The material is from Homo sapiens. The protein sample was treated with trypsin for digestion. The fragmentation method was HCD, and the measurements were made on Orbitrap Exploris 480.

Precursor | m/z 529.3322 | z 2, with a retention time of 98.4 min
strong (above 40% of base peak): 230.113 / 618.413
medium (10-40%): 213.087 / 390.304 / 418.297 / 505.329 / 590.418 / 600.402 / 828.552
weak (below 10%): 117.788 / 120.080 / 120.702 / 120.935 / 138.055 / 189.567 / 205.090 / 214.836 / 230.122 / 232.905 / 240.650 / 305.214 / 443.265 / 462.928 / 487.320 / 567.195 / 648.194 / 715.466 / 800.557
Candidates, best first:
  [TMTpro]-ISLPLPN, very high
Elemental formula: C43[13C]7H85N9[15N]2O13
Calculated mass: 1056.6504 Da
Matched intensity: 83%
Bonds covered: 5 of 6
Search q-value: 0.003
Residues the ladder does not order: P6-N7
Fragment ions: 213.087 is y2-NH3, 230.113 is y2, 305.214 is tag ion, 390.304 is a1, 418.297 is b1, 487.320 is b2-H2O, 505.329 is b2, 590.418 is a3, 600.402 is b3-H2O, 618.413 is b3, 715.466 is b4, 800.557 is a5, 828.552 is b5